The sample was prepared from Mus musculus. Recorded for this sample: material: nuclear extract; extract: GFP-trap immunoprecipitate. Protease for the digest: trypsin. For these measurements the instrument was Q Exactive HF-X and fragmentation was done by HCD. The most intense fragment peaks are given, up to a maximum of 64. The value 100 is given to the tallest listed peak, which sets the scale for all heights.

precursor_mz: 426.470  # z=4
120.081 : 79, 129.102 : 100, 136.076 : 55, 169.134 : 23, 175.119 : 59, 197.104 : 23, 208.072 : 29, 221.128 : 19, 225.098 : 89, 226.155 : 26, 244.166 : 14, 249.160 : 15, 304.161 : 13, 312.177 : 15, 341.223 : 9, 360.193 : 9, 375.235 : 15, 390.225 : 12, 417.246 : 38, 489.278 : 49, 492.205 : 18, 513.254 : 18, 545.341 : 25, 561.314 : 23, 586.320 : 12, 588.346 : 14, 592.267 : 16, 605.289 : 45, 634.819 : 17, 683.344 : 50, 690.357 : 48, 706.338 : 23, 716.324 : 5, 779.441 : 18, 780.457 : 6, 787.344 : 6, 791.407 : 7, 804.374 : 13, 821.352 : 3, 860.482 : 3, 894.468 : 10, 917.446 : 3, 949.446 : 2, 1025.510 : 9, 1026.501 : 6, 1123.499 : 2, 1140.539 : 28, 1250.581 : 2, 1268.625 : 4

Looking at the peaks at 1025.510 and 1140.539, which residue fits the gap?
A difference of 115.029 is observed; it matches aspartate (D), residue mass 115.027.

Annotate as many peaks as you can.
175.12	y1
304.16	y2
417.25	y3
545.34	y4
779.44	y6
390.23	y6^2
894.47	y7
1025.51	y8
513.25	y8^2
1140.54	y9
1268.63	y10
634.82	y10^2
683.34	y11^2
1123.50	y9-NH3
120.08	imm. F

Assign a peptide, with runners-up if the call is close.
LSHPKDMDSFKLER
Match confidence: 0.99
Next best: none